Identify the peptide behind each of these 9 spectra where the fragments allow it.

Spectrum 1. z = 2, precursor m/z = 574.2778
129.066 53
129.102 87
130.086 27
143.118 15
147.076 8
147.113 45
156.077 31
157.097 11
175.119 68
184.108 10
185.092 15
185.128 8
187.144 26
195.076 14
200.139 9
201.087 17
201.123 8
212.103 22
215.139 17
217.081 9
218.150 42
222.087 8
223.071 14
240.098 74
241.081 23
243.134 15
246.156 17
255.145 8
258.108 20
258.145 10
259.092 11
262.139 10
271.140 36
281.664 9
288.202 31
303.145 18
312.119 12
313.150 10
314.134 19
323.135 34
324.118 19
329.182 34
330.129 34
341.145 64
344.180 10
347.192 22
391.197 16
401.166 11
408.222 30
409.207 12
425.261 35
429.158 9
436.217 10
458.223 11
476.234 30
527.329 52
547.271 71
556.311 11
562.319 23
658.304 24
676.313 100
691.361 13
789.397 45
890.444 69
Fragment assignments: 147.11 (y1 +K); 218.15 (y2 +A); 347.19 (y3 +E); 476.23 (y4 +E); 547.27 (y5 +A); 676.31 (y6 +E); 789.40 (y7 +L); 890.44 (y8 +T); 258.11 (b2 +Q[Deamidated]Q); 129.10 (y1-H2O); 130.09 (y1-NH3); 200.14 (y2-H2O); 201.12 (y2-NH3); 329.18 (y3-H2O); 458.22 (y4-H2O); 658.30 (y6-H2O); 240.10 (b2-H2O); 241.08 (b2-NH3); 341.15 (b3-H2O); 187.14 (internal TL-CO); 201.09 (internal EA); 215.14 (internal TL); 243.13 (internal LE); 259.09 (internal EE); 312.12 (internal EAE-H2O); 330.13 (internal EAE); 344.18 (internal TLE); 401.17 (internal AEEA)
Best candidate: Q[Deamidated]QTLEAEEAK
Probability: 75%
Other contenders: QQ[Deamidated]TLEAEEAK (confidence 25%)
Too few site-determining ions to place the modification firmly.
From protein: Drebrin (DBN1, Q16643)

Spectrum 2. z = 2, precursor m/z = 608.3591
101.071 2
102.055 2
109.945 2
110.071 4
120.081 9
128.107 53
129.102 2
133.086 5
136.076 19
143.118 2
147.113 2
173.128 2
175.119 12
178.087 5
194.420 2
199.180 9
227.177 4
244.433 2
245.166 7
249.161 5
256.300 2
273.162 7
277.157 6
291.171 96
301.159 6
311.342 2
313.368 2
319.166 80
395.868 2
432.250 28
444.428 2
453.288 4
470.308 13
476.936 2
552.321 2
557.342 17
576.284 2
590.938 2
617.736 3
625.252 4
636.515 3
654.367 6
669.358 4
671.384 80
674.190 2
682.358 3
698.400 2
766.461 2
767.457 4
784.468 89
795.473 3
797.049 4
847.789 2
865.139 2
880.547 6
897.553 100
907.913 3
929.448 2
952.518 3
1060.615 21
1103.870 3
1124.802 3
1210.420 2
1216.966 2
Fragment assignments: 175.12 (y1 +R); 470.31 (y4 +PVV); 557.34 (y5 +S); 671.38 (y6 +N); 784.47 (y7 +I); 897.55 (y8 +L); 1060.62 (y9 +Y); 319.17 (b2 +[Acetyl]-LY); 432.25 (b3 +L); 766.46 (y7-H2O); 301.16 (b2-H2O); 128.11 (a1); 291.17 (a2); 199.18 (internal LI-CO); 227.18 (internal LI); 249.16 (internal YL-CO); 277.16 (internal YL); 136.08 (imm. Y)
Best candidate: [Acetyl]-LYLINSPVVR
Probability: 99%
From protein: Isoleucine--tRNA ligase, cytoplasmic (IARS1, P41252)

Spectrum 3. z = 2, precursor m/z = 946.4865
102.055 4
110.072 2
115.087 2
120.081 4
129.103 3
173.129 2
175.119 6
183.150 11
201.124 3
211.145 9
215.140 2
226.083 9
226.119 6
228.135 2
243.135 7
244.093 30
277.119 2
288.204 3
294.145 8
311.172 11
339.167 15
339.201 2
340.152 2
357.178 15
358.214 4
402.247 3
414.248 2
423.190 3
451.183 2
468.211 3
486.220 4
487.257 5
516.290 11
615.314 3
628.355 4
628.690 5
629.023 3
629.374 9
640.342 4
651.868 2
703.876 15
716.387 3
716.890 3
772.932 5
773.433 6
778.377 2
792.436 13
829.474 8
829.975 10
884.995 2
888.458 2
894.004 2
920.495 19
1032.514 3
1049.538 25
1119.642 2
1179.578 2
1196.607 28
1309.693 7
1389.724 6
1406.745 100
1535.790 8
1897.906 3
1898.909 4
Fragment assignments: 175.12 (y1 +R); 288.20 (y2 +L); 402.25 (y3 +N); 516.29 (y4 +N); 629.37 (y5 +I); 792.44 (y6 +Y); 920.50 (y7 +Q); 1049.54 (y8 +E); 1196.61 (y9 +F); 1309.69 (y10 +L); 1406.75 (y11 +P); 703.88 (y11++); 1535.79 (y12 +E); 244.09 (b2 +Q[Deamidated]N); 357.18 (b3 +L); 486.22 (b4 +E); 1032.51 (y8-NH3); 1179.58 (y9-NH3); 1389.72 (y11-NH3); 226.08 (b2-H2O); 339.17 (b3-H2O); 340.15 (b3-NH3); 468.21 (b4-H2O); 102.06 (a1); 183.15 (internal PL-CO); 211.15 (internal PL); 215.14 (internal LE-CO); 228.14 (internal NL); 243.14 (internal LE); 277.12 (internal FE); 358.21 (internal PLF); 487.26 (internal EPLF); 615.31 (internal PLFEQ); 778.38 (internal PLFEQY); 120.08 (imm. F)
Best candidate: Q[Deamidated]NLEPLFEQYINNLR
Probability: 95%

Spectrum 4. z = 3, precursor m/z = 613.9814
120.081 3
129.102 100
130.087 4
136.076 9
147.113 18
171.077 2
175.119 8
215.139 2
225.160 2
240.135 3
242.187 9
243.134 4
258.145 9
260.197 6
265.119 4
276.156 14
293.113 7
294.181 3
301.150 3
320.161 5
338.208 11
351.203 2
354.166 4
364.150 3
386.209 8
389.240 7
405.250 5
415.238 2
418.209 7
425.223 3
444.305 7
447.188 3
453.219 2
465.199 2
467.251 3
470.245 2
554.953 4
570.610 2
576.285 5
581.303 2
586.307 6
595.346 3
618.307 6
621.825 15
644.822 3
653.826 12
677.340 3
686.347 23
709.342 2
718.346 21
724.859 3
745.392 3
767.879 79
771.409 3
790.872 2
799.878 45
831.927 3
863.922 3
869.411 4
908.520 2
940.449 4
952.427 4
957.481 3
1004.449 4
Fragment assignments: 175.12 (y1 +R); 444.31 (y3 +RL); 418.21 (y6++ +M[Oxidation]ED); 618.31 (y10++); 653.83 (y11++ +A); 718.35 (y12++ +E); 799.88 (y13++ +Y); 863.92 (y14++ +K); 576.29 (y14+++); 242.19 (b2 +LK); 405.25 (b3 +Y); 771.41 (y6-CH4SO); 386.21 (y6-CH4SO++); 957.48 (y8-CH4SO); 1004.45 (y8-NH3); 586.31 (y10-CH4SO++); 621.83 (y11-CH4SO++); 644.82 (y11-H2O++); 686.35 (y12-CH4SO++); 709.34 (y12-H2O++); 767.88 (y13-CH4SO++); 790.87 (y13-H2O++); 831.93 (y14-CH4SO++); 225.16 (b2-NH3); 364.15 (internal YEA); 447.19 (internal IADM[Oxidation]); 465.20 (internal YEAT); 136.08 (imm. Y)
Best candidate: LKYEATIADM[Oxidation]EDRLR
Probability: 99%
From protein: Myosin-14 (MYH14, Q7Z406)

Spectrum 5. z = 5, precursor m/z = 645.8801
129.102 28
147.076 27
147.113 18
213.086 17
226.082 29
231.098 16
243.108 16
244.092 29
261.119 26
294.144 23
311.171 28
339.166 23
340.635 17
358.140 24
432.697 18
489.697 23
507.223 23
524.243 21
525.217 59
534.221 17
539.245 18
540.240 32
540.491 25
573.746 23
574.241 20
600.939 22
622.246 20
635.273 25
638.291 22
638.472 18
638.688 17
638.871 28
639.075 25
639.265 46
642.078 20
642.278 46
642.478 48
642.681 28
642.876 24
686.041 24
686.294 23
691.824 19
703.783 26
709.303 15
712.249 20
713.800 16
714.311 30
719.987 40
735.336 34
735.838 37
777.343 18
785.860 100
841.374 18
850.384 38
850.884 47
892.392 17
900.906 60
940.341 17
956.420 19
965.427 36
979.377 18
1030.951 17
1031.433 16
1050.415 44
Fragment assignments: 147.11 (y1 +K); 507.22 (y4 +NMD); 622.25 (y5 +D); 432.70 (y7++ +NK); 691.82 (y11++); 735.34 (y12++ +S); 785.86 (y13++ +T); 524.24 (y13+++); 850.38 (y14++ +E); 900.91 (y15++ +T); 600.94 (y15+++); 965.43 (y16++ +E); 1030.95 (y17++ +M); 719.99 (y18+++ +P); 243.11 (b2 +QN); 534.22 (b10++); 129.10 (y1-H2O); 777.34 (y13-NH3++); 841.37 (y14-H2O++); 892.39 (y15-NH3++); 956.42 (y16-H2O++); 226.08 (b2-NH3); 339.17 (b3-NH3); 979.38 (b9-NH3); 489.70 (b9-H2O++); 1050.42 (b10-NH3); 525.22 (b10-H2O++); 573.75 (b11-H2O++); 574.24 (b11-NH3++); 703.78 (b13-H2O++); 642.08 (precursor-H2O^5); 642.28 (precursor-NH3^5); 213.09 (internal ET-H2O); 231.10 (internal ET); 244.09 (internal NE); 358.14 (internal PME); 642.48 (precursor-NH3^5 isotope); 642.68 (precursor-NH3^5 2nd isotope); 642.88 (precursor-NH3^5 3rd isotope); 735.84 (y12++ isotope); 850.88 (y14++ isotope)
Best candidate: QNLEGDHSDAPMETETSFKNENKDNMDK via the M+1 peak
Probability: 85%
From protein: Heat shock 70 kDa protein 4L (HSPA4L, O95757)

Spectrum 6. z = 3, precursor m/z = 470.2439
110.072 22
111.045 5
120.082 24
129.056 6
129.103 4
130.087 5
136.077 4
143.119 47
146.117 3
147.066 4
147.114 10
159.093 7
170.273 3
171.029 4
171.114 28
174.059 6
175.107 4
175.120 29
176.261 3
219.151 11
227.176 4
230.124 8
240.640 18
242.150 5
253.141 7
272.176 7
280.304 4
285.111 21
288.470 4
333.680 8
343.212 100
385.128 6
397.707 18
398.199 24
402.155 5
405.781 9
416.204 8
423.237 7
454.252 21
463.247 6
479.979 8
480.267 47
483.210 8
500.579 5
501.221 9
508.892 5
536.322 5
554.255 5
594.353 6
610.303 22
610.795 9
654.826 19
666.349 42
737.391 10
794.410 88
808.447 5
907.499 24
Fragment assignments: 175.12 (y1 +R); 343.21 (y3 +PA); 480.27 (y4 +H); 240.64 (y4++); 666.35 (y5 +W); 333.68 (y5++); 737.39 (y6 +A); 794.41 (y7 +G); 397.71 (y7++); 907.50 (y8 +I); 454.25 (y8++); 463.25 (y4-NH3); 143.12 (internal VA-CO); 171.11 (internal VA); 242.15 (internal IGA); 110.07 (imm. H); 159.09 (imm. W)
Best candidate: [Carbamyl]-KVAC[Carbamidomethyl]IGAWHPAR
Probability: 90%

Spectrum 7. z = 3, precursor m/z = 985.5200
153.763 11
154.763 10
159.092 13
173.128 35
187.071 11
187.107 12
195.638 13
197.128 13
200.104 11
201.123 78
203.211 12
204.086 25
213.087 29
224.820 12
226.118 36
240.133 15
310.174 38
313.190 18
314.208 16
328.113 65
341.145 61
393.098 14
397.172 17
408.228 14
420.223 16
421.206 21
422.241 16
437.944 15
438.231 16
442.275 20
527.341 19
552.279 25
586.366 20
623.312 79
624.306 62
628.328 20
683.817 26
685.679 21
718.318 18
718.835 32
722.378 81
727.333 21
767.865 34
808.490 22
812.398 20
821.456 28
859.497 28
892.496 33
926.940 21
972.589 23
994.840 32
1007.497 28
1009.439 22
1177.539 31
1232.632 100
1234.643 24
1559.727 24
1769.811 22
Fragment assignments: 310.17 (y2 +YK); 438.23 (y3 +Q); 552.28 (y4 +N); 623.31 (y5 +A); 722.38 (y6 +V); 821.46 (y7 +V); 892.50 (y8 +A); 1007.50 (y9 +D); 1232.63 (y11 +PQ); 1559.73 (y14 +PDD); 201.12 (b2 +TV); 314.21 (b3 +L); 420.22 (y3-H2O); 421.21 (y3-NH3); 808.49 (b8-H2O); 173.13 (a2); 328.11 (internal PDD); 341.15 (internal DPQ)
Best candidate: TVLLSLQALLAAAEPDDPQDAVVANQYK via the M+1 peak
Probability: 85%
From protein: Ubiquitin-conjugating enzyme E2 K (UBE2K, P61086)

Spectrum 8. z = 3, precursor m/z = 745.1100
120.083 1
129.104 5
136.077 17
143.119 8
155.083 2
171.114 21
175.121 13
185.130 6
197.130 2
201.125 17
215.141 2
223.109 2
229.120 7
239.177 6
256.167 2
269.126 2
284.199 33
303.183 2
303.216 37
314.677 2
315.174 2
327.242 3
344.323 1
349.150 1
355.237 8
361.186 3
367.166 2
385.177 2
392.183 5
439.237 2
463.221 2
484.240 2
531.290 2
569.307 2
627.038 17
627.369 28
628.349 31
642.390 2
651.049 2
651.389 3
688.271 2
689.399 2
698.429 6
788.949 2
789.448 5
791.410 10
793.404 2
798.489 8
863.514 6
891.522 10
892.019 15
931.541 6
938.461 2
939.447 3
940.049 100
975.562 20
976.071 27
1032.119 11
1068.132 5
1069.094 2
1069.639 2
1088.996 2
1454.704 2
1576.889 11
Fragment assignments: 175.12 (y1 +R); 303.22 (y2 +K); 689.40 (y6); 1069.64 (y10); 698.43 (y13++ +IGR); 798.49 (y15++ +TV); 891.52 (y17++ +GE); 940.05 (y18++ +P); 975.56 (y19++ +A); 1032.12 (y20++ +L); 171.11 (b2 +VA); 284.20 (b3 +L); 355.24 (b4 +A); 931.54 (y18-NH3++); 143.12 (a2); 327.24 (a4); 155.08 (internal PG); 185.13 (internal AL); 197.13 (internal IT-H2O); 201.13 (internal TV); 215.14 (internal IT); 256.17 (internal ALA); 385.18 (internal PGET); 484.24 (internal PGETV); 892.02 (y17++ isotope); 976.07 (y19++ isotope)
Best candidate: VALAPGETVIGRGPLLGITDKR
Probability: 90%
From protein: Aprataxin and PNK-like factor (APLF, Q8IW19)

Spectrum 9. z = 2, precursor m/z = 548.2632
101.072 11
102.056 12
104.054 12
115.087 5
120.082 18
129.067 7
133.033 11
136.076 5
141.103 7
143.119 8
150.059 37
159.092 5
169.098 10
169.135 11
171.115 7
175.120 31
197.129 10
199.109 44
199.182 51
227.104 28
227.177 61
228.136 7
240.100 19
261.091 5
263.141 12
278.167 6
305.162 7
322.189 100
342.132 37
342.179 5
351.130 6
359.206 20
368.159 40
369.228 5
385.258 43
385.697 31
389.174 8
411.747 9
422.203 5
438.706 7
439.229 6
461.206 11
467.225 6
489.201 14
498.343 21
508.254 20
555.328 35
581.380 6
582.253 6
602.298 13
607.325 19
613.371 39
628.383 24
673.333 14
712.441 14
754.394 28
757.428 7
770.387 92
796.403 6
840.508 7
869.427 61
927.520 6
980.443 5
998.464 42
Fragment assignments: 175.12 (y1 +R); 322.19 (y2 +F); 508.25 (y4 +AD); 607.33 (y5 +V); 754.39 (y6 +F); 869.43 (y7 +D); 998.46 (y8 +E); 227.10 (b2 +PE); 342.13 (b3 +D); 489.20 (b4 +F); 305.16 (y2-NH3); 199.11 (a2); 461.21 (a4); 102.06 (imm. E); 120.08 (imm. F)
Best candidate: PEDFVADFR
Probability: 99%
From protein: Transcription intermediary factor 1-alpha (TRIM24, O15164)

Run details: Species: Homo sapiens. For digestion, trypsin was used. Fragmentation = HCD.